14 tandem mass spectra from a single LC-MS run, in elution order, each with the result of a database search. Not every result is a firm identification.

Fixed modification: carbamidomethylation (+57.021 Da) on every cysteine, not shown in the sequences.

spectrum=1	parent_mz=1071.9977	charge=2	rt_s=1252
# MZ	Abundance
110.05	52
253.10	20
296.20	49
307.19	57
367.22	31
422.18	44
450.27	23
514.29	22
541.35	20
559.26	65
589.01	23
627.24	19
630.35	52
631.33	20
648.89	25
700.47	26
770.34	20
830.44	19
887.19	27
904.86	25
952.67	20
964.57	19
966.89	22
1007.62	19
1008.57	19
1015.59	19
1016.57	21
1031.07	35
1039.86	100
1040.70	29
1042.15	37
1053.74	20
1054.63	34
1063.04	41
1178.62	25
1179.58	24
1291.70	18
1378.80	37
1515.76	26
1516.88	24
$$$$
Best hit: TGHAM[+15.9949]LHSLYGQSLAHDCK isolated at M+1
Confidence in the match: 99%
Labelled peaks: H immonium = 110.05, b3 = 296.20, y2 = 307.19, b4 = 367.22, y3 = 422.18, b5 = 514.29, y4-H2O = 541.35, y4 = 559.26, b6 = 627.24, y5 = 630.35, y5 isotope = 631.33, b13(2+) = 700.47, y7 = 830.44, b9 = 964.57, y9 = 1015.59, y10 = 1178.62, y11 = 1291.70, y12 = 1378.80, y13 = 1515.76, y13 isotope = 1516.88

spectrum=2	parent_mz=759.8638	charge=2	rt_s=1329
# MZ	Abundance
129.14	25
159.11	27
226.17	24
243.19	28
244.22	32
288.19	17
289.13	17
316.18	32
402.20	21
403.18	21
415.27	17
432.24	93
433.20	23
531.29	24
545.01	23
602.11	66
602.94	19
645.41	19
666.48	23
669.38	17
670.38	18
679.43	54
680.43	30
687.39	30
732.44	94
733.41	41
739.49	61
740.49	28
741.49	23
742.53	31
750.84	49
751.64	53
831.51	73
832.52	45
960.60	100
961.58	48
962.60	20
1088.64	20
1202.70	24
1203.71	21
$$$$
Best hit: WENKEVSNVPCR isolated at M+1
Confidence in the match: 99%
Labelled peaks: a2 = 288.19, b2 = 316.18, a3 = 402.20, y3-NH3 = 415.27, y3 = 432.24, y3 isotope = 433.20, y4 = 531.29, y9(2+) = 545.01, y10(2+) = 602.11, y5 = 645.41, y11(2+) = 666.48, b5-H2O = 669.38, b5-NH3 = 670.38, b5 = 687.39, y6 = 732.44, y6 isotope = 733.41, p-H2O(2+) = 750.84, y7 = 831.51, y7 isotope = 832.52, y8 = 960.60, y8 isotope = 961.58, y9 = 1088.64, y10 = 1202.70, y10 isotope = 1203.71

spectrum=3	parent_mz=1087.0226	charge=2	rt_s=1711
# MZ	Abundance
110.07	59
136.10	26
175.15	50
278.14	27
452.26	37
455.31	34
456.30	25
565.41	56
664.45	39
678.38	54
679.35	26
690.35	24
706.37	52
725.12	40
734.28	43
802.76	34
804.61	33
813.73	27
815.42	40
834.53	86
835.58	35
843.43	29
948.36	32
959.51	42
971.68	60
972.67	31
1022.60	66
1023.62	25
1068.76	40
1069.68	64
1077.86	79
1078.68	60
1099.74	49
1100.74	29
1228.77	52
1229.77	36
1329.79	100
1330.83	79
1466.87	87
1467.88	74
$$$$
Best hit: YNSFGHHTEQHGLVLYNR isolated at M+1
Confidence in the match: 98%
Labelled peaks: H immonium = 110.07, y1 = 175.15, b2 = 278.14, y3 = 452.26, y4 = 565.41, y5 = 664.45, a6 = 678.38, b6 = 706.37, y12(2+) = 734.28, y13(2+) = 802.76, b14(2+) = 804.61, a7 = 815.42, y7 = 834.53, y7 isotope = 835.58, b7 = 843.43, y16(2+) = 948.36, y8 = 971.68, y8 isotope = 972.67, p-H2O(2+) = 1077.86, y9 = 1099.74, y9 isotope = 1100.74, y10 = 1228.77, y10 isotope = 1229.77, y11 = 1329.79, y11 isotope = 1330.83, y12 = 1466.87, y12 isotope = 1467.88

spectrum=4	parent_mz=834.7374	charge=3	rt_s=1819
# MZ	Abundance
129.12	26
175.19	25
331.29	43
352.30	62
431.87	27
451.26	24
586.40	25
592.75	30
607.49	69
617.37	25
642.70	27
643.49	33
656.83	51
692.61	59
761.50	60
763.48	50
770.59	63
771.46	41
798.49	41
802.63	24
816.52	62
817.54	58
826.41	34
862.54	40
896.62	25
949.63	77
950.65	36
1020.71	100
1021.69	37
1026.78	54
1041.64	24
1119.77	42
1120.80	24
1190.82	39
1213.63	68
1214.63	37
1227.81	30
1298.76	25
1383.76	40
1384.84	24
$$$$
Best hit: DVHVGSAETSN[+0.9840]DVAVASTGSGTKPSK
Confidence in the match: 80%
Other contenders: something unlisted (20%)
Labelled peaks: y3 = 331.29, b3 = 352.30, y9(2+) = 431.87, b4 = 451.26, b12(2+) = 607.49, y6 = 617.37, b13(2+) = 656.83, b14(2+) = 692.61, y8 = 761.50, y24(3+) = 763.48, y9 = 862.54, b9 = 896.62, y10 = 949.63, y10 isotope = 950.65, y11 = 1020.71, y11 isotope = 1021.69, y22(2+) = 1026.78, y12 = 1119.77, y12 isotope = 1120.80, y13 = 1190.82, b12 = 1213.63, b12 isotope = 1214.63, b14 = 1383.76, b14 isotope = 1384.84

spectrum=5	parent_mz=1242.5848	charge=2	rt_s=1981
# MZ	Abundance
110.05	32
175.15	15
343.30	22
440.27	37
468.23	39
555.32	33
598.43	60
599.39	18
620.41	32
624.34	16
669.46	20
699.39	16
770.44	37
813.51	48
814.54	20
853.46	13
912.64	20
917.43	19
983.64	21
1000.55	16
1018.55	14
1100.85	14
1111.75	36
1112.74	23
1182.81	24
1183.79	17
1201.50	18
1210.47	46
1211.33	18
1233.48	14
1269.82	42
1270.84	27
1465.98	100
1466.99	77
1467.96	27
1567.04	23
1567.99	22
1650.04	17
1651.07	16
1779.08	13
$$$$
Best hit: SDQHSSGAM[+15.9949]TPVSAGAAVGSAPASPAR isolated at M+1
Confidence in the match: 99%
Labelled peaks: H immonium = 110.05, a2 or y1 = 175.15, y3 = 343.30, a4 = 440.27, b4 = 468.23, b5 = 555.32, y6 = 598.43, y6 isotope = 599.39, b6-H2O = 624.34, y7 = 669.46, b7 = 699.39, b8 = 770.44, y9 = 813.51, y9 isotope = 814.54, y10 = 912.64, b9 = 917.43, y11 = 983.64, b10-H2O = 1000.55, b10 = 1018.55, y13 = 1111.75, y13 isotope = 1112.74, y14 = 1182.81, y14 isotope = 1183.79, p-H2O(2+) = 1233.48, y15 = 1269.82, y15 isotope = 1270.84, y17 = 1465.98, y17 isotope = 1466.99, y18 = 1567.04, y18 isotope = 1567.99

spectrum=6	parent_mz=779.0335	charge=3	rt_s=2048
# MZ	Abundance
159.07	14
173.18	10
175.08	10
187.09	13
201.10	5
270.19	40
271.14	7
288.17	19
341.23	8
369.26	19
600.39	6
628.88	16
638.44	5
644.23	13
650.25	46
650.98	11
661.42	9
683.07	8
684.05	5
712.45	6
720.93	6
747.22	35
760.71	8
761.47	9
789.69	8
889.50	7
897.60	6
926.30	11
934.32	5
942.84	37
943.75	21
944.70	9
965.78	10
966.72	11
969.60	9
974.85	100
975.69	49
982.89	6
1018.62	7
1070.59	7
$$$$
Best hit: SVTVPGSEGAMTM[+15.9949]TNGHSQTVAR isolated at M+1
Confidence in the match: 55%
Other contenders: SVTVPGSEGAM[+15.9949]TMTNGHSQTVAR isolated at M+1 (40%)
Labelled peaks, taking the likeliest candidate: a2 = 159.07, y3(2+) = 173.18, y1 = 175.08, b2 = 187.09, b3-H2O = 270.19, b3 = 288.17, b4-H2O = 369.26, y19(3+) = 650.25, y12-H2O(2+) = 650.98, y6 = 661.42, y20(3+) or b14(2+) = 683.07, y15(2+) = 789.69, y17(2+) = 897.60, y18(2+) = 926.30, y9 = 969.60, y19(2+) = 974.85, y10 = 1070.59

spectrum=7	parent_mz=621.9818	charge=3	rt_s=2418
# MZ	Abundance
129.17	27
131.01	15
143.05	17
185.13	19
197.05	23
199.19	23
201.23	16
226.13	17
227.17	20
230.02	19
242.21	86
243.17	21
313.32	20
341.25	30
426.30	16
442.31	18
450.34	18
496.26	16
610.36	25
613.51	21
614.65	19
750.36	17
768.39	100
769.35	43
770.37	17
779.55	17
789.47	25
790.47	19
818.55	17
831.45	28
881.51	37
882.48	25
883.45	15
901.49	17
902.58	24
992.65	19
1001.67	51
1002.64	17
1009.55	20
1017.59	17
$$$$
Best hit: AAVVLSGQQQLGTCSTDK isolated at M+1
Confidence in the match: 90%
Labelled peaks: y1-H2O = 129.17, b2 = 143.05, b3 = 242.21, a4 = 313.32, b4 = 341.25, y4 = 450.34, y9-H2O(2+) = 496.26, y5 = 610.36, y7-H2O = 750.36, y7 = 768.39, y7 isotope = 769.35, y8 = 881.51, y8 isotope = 882.48, y9 = 1009.55

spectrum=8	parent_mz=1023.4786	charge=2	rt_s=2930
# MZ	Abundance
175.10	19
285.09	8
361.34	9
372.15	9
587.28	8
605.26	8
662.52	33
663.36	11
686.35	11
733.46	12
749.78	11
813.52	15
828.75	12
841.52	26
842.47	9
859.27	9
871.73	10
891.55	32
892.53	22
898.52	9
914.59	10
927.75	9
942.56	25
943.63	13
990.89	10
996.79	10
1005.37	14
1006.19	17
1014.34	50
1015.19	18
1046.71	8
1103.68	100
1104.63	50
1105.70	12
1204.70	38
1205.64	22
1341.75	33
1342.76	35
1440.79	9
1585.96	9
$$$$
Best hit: SSQSASGVHTPDSAAGPFWR isolated at M+1
Confidence in the match: 99%
Labelled peaks: b2 or y1 = 175.10, b3-H2O = 285.09, y2 = 361.34, b4-H2O = 372.15, b7-H2O = 587.28, b7 or y4 = 605.26, y5 = 662.52, y5 isotope = 663.36, b8-H2O = 686.35, y6 = 733.46, y14(2+) = 749.78, a9 = 813.52, y16(2+) = 828.75, b9 = 841.52, b9 isotope = 842.47, y8 = 891.55, y8 isotope = 892.53, a10 = 914.59, b10 = 942.56, b10 isotope = 943.63, p-H2O(2+) = 1014.34, y10 = 1103.68, y10 isotope = 1104.63, y11 = 1204.70, y11 isotope = 1205.64, y12 = 1341.75, y13 or b16 = 1440.79

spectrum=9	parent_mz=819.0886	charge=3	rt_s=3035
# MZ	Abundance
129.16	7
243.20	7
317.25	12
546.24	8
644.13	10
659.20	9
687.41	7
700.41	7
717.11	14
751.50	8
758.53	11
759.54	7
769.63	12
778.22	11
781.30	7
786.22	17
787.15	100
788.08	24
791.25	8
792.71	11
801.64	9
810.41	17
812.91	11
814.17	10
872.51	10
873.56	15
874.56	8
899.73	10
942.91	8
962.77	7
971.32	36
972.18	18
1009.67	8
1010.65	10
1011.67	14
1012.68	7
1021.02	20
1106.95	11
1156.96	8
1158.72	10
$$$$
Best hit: LETAVGSGTGVGSGPENRIPEEVAK isolated at M+1
Confidence in the match: 75%
Other contenders: something unlisted (25%)
Labelled peaks: y1-H2O = 129.16, b2 = 243.20, y3 = 317.25, a8 = 687.41, b16(2+) = 700.41, y24(3+) = 781.30, y15(2+) = 791.25, p-H2O(3+) = 812.91, b10 = 873.56, b10 isotope = 874.56, y19(2+) = 942.91, y20(2+) = 971.32, y21-H2O(2+) or b12-H2O = 1011.67, y21(2+) = 1021.02, y23(2+) = 1106.95

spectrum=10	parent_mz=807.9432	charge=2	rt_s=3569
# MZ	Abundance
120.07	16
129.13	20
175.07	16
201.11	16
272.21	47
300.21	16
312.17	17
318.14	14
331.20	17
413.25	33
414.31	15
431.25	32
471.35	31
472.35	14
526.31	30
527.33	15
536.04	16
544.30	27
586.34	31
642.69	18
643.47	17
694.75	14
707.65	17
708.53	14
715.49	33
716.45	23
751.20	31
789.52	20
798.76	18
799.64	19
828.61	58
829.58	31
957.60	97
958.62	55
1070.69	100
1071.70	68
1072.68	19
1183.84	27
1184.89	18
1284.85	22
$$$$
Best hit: LSETLLELEDAKPR isolated at M+1
Confidence in the match: 99%
Labelled peaks: y1 = 175.07, b2 = 201.11, y2 = 272.21, b3-H2O = 312.17, b4-H2O = 413.25, b4 = 431.25, y4 = 471.35, b5-H2O = 526.31, y9(2+) = 536.04, b5 = 544.30, y5 = 586.34, y12(2+) = 707.65, y6 = 715.49, y13(2+) = 751.20, p-H2O(2+) = 798.76, y7 = 828.61, y7 isotope = 829.58, y8 = 957.60, y8 isotope = 958.62, y9 = 1070.69, y9 isotope = 1071.70, y10 = 1183.84, y10 isotope = 1184.89, y11 = 1284.85

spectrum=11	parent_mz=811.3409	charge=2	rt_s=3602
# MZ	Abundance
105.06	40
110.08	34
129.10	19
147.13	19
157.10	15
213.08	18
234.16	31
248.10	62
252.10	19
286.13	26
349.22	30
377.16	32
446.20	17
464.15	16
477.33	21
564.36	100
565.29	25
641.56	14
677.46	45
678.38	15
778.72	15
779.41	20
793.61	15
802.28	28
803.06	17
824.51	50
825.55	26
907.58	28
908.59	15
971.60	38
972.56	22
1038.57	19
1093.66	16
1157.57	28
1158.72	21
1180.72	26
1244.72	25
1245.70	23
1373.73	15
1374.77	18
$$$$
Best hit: SCESWM[+15.9949]FLSQDSK isolated at M+1
Confidence in the match: 99%
Labelled peaks: y1-H2O = 129.10, y1 = 147.13, y2 = 234.16, b2 = 248.10, y3 or a3 = 349.22, b3 = 377.16, b4-H2O = 446.20, b4 = 464.15, y4 = 477.33, y5 = 564.36, y5 isotope = 565.29, y6 = 677.46, y6 isotope = 678.38, b6-H2O = 779.41, y7 = 824.51, y7 isotope = 825.55, y8 = 971.60, y8 isotope = 972.56, y9 = 1157.57, y9 isotope = 1158.72, y10 = 1244.72, y10 isotope = 1245.70, y11 = 1373.73

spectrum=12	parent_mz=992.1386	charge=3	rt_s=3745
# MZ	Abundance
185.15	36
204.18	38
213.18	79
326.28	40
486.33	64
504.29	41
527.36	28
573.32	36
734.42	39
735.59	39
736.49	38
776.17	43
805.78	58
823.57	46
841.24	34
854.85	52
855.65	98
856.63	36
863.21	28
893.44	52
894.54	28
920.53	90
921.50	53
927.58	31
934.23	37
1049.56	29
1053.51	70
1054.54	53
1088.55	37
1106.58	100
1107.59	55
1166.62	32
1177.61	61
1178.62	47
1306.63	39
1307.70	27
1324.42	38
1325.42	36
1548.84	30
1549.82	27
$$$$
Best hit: VLLPPDESTTQATAGGQEAGEGETESLER isolated at M+2
Confidence in the match: 90%
Labelled peaks: a2 = 185.15, b2 = 213.18, b3 = 326.28, y4 = 504.29, b10(2+) = 527.36, y6 = 734.42, y8 = 920.53, y8 isotope = 921.50, b19(2+) = 934.23, y9 = 1049.56, b10 = 1053.51, b10 isotope = 1054.54, y10 = 1106.58, y10 isotope = 1107.59, y11 = 1177.61, y11 isotope = 1178.62, y12 = 1306.63, y12 isotope = 1307.70, y26(2+) = 1324.42, y15 = 1548.84, y15 isotope = 1549.82

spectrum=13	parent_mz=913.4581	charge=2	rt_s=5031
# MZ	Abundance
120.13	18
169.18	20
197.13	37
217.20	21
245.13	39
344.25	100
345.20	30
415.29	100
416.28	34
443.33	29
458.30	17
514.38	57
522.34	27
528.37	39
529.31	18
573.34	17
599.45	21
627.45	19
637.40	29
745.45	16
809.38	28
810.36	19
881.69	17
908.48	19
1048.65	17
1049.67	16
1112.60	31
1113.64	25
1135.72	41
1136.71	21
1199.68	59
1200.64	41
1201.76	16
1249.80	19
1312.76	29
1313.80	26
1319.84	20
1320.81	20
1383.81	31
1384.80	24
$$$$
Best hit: VPFVAISGFVGDN[+0.9840]M[+15.9949]VEK
Confidence in the match: 98%
Labelled peaks: F immonium = 120.13, a2 = 169.18, b2 = 197.13, b3 = 344.25, a4 = 415.29, b4 = 443.33, b5 = 514.38, y4 = 522.34, y9(2+) = 528.37, a6 = 599.45, b6 = 627.45, y5 = 637.40, y7 = 809.38, y7 isotope = 810.36, y8 = 908.48, y10 = 1112.60, y10 isotope = 1113.64, y11 = 1199.68, y11 isotope = 1200.64, y12 = 1312.76, y12 isotope = 1313.80, y13 = 1383.81, y13 isotope = 1384.80

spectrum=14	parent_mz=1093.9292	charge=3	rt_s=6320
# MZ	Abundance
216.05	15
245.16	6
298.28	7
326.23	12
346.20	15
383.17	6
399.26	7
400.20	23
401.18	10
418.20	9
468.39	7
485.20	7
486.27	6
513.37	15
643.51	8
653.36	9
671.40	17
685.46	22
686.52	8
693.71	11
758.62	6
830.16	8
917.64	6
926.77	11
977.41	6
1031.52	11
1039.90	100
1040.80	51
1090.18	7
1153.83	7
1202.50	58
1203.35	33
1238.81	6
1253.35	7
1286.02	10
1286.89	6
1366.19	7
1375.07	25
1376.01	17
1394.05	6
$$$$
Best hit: NTDSLPFTPEVPPLSGLNNPYVLKPLSAVAK isolated at M+1
Confidence in the match: 85%
Other contenders: something unlisted (15%)
Labelled peaks: b2 = 216.05, b4-H2O = 400.20, b4 = 418.20, y10(2+) or b5-H2O = 513.37, y12(2+) = 643.51, y7 = 685.46, y7 isotope = 686.52, y20(3+) = 693.71, y9 = 926.77, y20(2+) = 1039.90, y22(2+) = 1153.83, y23(2+) = 1202.50, y12 = 1286.02, y12 isotope = 1286.89, y26(2+) = 1375.07

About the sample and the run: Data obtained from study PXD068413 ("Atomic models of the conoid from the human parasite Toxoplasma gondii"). The sample originates from Toxoplasma gondii. Protein cleavage by trypsin. These spectra were measured on Orbitrap Eclipse. The fragment scans are low resolution (about ±0.5 m/z).